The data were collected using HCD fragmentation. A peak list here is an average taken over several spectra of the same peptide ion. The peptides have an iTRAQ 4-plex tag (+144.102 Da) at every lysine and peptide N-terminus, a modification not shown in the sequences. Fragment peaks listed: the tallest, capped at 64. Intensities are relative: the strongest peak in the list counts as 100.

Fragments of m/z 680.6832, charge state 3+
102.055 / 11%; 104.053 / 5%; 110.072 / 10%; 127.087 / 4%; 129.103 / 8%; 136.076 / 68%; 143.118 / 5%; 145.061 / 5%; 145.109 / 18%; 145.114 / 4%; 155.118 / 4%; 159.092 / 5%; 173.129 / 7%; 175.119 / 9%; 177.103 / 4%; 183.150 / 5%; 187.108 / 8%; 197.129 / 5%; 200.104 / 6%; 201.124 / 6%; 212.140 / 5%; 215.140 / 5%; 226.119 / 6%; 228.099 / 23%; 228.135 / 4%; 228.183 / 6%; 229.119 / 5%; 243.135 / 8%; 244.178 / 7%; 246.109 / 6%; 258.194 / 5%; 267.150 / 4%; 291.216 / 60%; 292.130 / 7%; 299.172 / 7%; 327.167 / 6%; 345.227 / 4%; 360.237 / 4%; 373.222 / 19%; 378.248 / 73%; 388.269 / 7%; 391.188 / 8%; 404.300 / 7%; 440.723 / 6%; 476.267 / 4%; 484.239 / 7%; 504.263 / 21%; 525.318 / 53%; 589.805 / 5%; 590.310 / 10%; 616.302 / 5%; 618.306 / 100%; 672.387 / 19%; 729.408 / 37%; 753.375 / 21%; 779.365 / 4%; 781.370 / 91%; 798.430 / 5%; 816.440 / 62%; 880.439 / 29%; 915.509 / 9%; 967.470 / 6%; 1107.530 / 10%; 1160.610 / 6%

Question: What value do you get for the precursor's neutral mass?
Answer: Neutral mass: 2039.028 Da; formula: (m/z − 1.00728) × 3.

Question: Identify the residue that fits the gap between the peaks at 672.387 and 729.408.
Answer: Gap: 57.021 | Match: glycine (G) | Residue mass: 57.021

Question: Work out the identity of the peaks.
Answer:
- 291.216: y1
- 378.248: y2
- 525.318: y3
- 672.387: y4
- 729.408: y5
- 816.440: y6
- 915.509: y7
- 1160.610: y10
- 244.178: b1
- 373.222: b2
- 504.263: b3
- 618.306: b4
- 781.370: b5
- 880.439: b6
- 967.470: b7
- 360.237: y2-H2O
- 798.430: y6-H2O
- 1107.530: b9-H2O
- 345.227: a2
- 476.267: a3
- 590.310: a4
- 753.375: a5
- 145.061: int. SG
- 173.129: int. TV-CO
- 187.108: int. VS
- 201.124: int. TV
- 228.099: int. SGT-H2O
- 246.109: int. SGT
- 292.130: int. SGF
- 102.055: Imm-E
- 104.053: Imm-M
- 136.076: Imm-Y
- 145.109: cleaved tag

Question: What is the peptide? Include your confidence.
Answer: VEMNYVSGTVSGFFSK
Assignment confidence: confident, 99%

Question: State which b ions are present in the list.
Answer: b1, b2, b3, b4, b5, b6 and b7.

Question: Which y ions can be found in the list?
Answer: y1, y2, y3, y4, y5, y6, y7 and y10.

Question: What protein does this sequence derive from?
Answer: Plasmepsin I (PMI, Q7KQM4), residues 196 to 211 (shared; other genes: 1).